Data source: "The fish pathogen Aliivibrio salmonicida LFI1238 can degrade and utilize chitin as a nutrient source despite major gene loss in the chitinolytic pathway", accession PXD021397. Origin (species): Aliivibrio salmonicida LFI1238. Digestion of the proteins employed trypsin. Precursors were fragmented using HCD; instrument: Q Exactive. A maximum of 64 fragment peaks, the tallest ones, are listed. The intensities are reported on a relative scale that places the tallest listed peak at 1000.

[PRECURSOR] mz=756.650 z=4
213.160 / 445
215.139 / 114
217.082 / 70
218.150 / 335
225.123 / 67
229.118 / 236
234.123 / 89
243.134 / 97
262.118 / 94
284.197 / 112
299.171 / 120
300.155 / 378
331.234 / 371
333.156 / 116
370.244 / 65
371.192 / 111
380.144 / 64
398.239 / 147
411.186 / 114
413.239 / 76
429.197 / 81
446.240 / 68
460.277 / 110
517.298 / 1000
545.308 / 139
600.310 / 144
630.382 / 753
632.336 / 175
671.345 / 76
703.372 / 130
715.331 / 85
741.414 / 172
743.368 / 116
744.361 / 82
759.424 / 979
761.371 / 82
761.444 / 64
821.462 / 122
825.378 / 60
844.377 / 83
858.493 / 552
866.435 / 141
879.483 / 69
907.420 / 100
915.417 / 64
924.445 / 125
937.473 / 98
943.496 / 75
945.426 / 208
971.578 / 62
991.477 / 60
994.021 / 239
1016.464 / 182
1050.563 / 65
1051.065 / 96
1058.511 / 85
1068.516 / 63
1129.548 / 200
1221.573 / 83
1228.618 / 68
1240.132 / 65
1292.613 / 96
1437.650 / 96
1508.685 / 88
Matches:
1) VIANFSEYLTEDQRISDALVELGELAK	strong
Molecular formula: C134H215N33O46 | Theoretical neutral mass: 3022.5499 Da | Matched intensity: 78% | Backbone bonds with an ion: 18 of 26 | From protein: Isocitrate dehydrogenase [NADP] (icd, B6EIM0) | Location: 50-76 | Species: Aliivibrio salmonicida | Neutral mass: 3022.571 Da | Order not fixed by the main ion series: V1-I2, E7-Y8, E11-D12, Q13-D17, A26-K27
Peak identities:
213.160 / 445 = b2
215.139 / 114 = internal LT
217.082 / 70 = internal SE
218.150 / 335 = y2
225.123 / 67 = internal EL-H2O
229.118 / 236 = internal VE
234.123 / 89 = internal NF-CO
243.134 / 97 = internal EL
262.118 / 94 = internal NF
284.197 / 112 = b3
299.171 / 120 = internal IAN
300.155 / 378 = internal DAL
331.234 / 371 = y3
333.156 / 116 = internal ANF
370.244 / 65 = a4
371.192 / 111 = internal GELA
380.144 / 64 = internal SEY
398.239 / 147 = b4
411.186 / 114 = unknown
413.239 / 76 = internal ALVE
429.197 / 81 = internal ELGE
446.240 / 68 = internal IANF
460.277 / 110 = y4
517.298 / 1000 = y5
545.308 / 139 = b5
600.310 / 144 = unknown
630.382 / 753 = y6
632.336 / 175 = b6
671.345 / 76 = unknown
703.372 / 130 = unknown
715.331 / 85 = unknown
741.414 / 172 = y7-H2O
743.368 / 116 = b7-H2O
744.361 / 82 = b7-NH3
759.424 / 979 = y7
761.371 / 82 = unknown
761.444 / 64 = unknown
821.462 / 122 = y15²⁺
825.378 / 60 = unknown
844.377 / 83 = unknown
858.493 / 552 = y8
866.435 / 141 = unknown
879.483 / 69 = unknown
907.420 / 100 = b8-NH3
915.417 / 64 = unknown
924.445 / 125 = b8
937.473 / 98 = unknown
943.496 / 75 = y17²⁺
945.426 / 208 = unknown
971.578 / 62 = y9
991.477 / 60 = b17²⁺
994.021 / 239 = y18²⁺
1016.464 / 182 = unknown
1050.563 / 65 = y19²⁺
1051.065 / 96 = y19²⁺ iso1
1058.511 / 85 = unknown
1068.516 / 63 = unknown
1129.548 / 200 = unknown
1221.573 / 83 = unknown
1228.618 / 68 = unknown
1240.132 / 65 = y22²⁺
1292.613 / 96 = unknown
1437.650 / 96 = unknown
1508.685 / 88 = unknown